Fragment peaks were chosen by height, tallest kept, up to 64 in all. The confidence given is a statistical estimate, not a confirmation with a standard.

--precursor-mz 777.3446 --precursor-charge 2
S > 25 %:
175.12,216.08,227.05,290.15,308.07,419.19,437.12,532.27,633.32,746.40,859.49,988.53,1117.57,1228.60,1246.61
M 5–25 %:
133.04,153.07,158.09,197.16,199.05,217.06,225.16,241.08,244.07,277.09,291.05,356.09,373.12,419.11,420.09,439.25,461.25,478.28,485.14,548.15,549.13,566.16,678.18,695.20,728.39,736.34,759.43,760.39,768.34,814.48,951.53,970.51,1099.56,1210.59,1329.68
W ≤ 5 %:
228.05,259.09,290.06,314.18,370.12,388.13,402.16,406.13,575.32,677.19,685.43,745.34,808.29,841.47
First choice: C[Carbamidomethyl]M[Oxidation]EEELLTIEDR
Chance of being right: 0.99
Modifications: carbamidomethylation on C1 and oxidation on M2
Precursor error: -0.2 ppm
Precursor neutral mass: 1552.675 Da
Order not shown by the fragments: C1-M2
Assigned peaks:
1246.61,y(10)
746.40,y(6)
633.32,y(5)
988.53,y(8)
859.49,y(7)
1117.57,y(9)
175.12,y(1)
308.07,b(2)
419.19,y(3)
290.15,y(2)
532.27,y(4)
1228.60,y(10)-H2O
437.12,b(3)
244.07,b(2)-CH4SO
133.04,a(1)
566.16,b(4)
373.12,b(3)-CH4SO
695.20,b(5)
970.51,y(8)-H2O
1099.56,y(9)-H2O
548.15,b(4)-H2O
277.09,internal M[Oxidation]E
158.09,y(1)-NH3
768.34,precursor-H2O++
728.39,y(6)-H2O
419.11,b(3)-H2O
241.08,internal EE-H2O
259.09,internal EE
406.13,internal M[Oxidation]EE
370.12,internal EEE-H2O
388.13,internal EEE
808.29,b(6)
677.19,b(5)-H2O
290.06,b(2)-H2O
402.16,y(3)-NH3
841.47,y(7)-H2O

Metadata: Sample conditions: material: cells. The enzyme used for digestion was trypsin. Note that the instrument was Orbitrap Fusion Lumos.